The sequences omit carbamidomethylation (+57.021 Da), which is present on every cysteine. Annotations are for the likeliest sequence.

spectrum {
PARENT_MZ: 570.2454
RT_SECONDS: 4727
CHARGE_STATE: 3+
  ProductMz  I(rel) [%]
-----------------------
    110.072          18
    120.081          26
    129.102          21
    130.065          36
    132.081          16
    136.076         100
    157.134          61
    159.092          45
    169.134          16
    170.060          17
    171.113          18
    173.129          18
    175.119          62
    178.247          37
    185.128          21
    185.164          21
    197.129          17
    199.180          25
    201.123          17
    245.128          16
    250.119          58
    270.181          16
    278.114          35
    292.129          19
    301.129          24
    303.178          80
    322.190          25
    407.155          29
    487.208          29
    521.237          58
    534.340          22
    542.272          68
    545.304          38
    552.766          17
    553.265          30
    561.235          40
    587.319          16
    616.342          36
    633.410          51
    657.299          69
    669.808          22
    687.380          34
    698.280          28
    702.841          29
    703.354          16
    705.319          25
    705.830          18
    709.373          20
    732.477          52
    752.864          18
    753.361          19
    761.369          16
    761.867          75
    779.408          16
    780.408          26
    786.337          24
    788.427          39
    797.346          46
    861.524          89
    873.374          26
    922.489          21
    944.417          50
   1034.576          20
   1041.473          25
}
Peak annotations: y1 +R 175.12, y2 +F 322.19, y4 +GY 542.27, y5 +N(deam) 657.30, y6 +E 786.34, y7 +S 873.37, b3 +WYH 487.21, imm. H 110.07, imm. F 120.08, imm. Y 136.08, imm. W 159.09
Shortlist: {"WYHYWSEN(deam)GYFR": "99%"}
Modifications: deamidation on N8
Chemical formula: C84H97N19O21
Calculated monoisotopic mass: 1707.7106 Da
Precursor mass error: +2.2 ppm
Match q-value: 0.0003
Observed mass: 1707.714 Da

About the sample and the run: The sample analysed here came from Moorella thermoacetica ATCC 39073. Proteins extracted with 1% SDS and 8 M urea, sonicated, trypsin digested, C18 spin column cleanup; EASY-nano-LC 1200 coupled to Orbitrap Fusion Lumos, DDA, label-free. The sample: strain: ATCC 39073. Proteolysis: trypsin. Instrument used: Orbitrap Fusion Lumos. Fragmentation used: HCD.